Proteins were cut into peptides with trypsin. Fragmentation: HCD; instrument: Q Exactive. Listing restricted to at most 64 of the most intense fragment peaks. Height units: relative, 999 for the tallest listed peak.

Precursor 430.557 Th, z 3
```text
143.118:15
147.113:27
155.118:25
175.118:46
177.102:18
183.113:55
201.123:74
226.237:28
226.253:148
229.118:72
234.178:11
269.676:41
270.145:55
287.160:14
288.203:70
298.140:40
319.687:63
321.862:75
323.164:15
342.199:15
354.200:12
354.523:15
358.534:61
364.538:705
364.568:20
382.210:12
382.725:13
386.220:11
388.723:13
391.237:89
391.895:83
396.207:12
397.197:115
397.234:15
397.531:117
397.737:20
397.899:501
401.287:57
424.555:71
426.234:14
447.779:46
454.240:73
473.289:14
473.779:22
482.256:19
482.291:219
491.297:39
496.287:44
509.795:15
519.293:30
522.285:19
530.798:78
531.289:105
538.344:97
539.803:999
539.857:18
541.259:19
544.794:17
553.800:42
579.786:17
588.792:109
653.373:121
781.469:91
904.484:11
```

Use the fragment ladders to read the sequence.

Converting the precursor at m/z 430.557 (3+) to neutral mass gives 1288.649 Da.

With water plus a proton (19.018) as the starting point, the y ladder from the C-terminus reads:
y1 175.118: +156.100 = R
y2 288.203: +113.085 = L/I
y3 401.287: +113.084 = L/I
y4 538.344: +137.057 = H
y5 653.373: +115.029 = D
y6 781.469: +128.096 = K
How far from the last y ion to MH+? 508.19 = a gap, left open

That gives <gap 508.19>KDHLLR; these steps do not settle the rest. Read L as L or I.

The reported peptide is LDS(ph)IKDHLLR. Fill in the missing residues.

LDS(ph)I accounts for the 508.19 gap (calc. 508.193).
The peptide's calculated mass is 1288.654 Da.

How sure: almost certain, 99%
Fragment assignments: [(175.118, "y1"), (288.203, "y2"), (401.287, "y3"), (538.344, "y4"), (269.676, "y4 2+"), (653.373, "y5"), (781.469, "y6"), (391.237, "y6 2+"), (447.779, "y7 2+"), (354.523, "y8 3+"), (588.792, "y9 2+"), (229.118, "b2"), (382.725, "y6-NH3 2+"), (482.291, "y8-H3PO4 2+"), (539.803, "y9-H3PO4 2+"), (579.786, "y9-H2O 2+"), (298.140, "b3-H3PO4"), (396.207, "b7-H3PO4 2+"), (904.484, "b8-H3PO4"), (201.123, "a2"), (397.899, "parent-H3PO4 3+"), (424.555, "parent-H2O 3+")]